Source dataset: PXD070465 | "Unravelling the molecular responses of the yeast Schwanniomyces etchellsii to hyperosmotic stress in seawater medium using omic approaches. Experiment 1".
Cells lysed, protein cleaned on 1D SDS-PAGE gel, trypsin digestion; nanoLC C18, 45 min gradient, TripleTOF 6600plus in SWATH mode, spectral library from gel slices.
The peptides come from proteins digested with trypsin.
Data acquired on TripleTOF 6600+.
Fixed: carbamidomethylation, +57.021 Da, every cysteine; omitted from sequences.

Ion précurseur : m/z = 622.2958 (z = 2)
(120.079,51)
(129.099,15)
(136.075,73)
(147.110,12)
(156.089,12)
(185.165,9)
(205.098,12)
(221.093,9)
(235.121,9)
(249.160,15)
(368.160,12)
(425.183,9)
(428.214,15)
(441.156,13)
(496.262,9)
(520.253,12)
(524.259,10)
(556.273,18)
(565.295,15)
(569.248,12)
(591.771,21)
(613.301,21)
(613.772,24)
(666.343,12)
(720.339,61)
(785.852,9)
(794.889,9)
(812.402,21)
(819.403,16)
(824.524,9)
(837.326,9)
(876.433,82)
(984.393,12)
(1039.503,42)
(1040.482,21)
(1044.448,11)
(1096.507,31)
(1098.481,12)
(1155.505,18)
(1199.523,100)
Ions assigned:
147.110  y1
720.339  y6
819.403  y7
876.433  y8
1039.503  y9
520.253  y9^2
1096.507  y10
205.098  b2
368.160  b3
425.183  b4
524.259  b5
984.393  b9
837.326  b8-H2O
613.301  precursor-H2O^2
613.772  precursor-NH3^2
221.093  GY internal
120.079  imm. F
136.075  imm. Y
Top hit: FGYGVSDEELK (99%)
PTMs: none | Error: +0.2 ppm | Share of listed intensity explained: 56% | Bond coverage: 7 of 10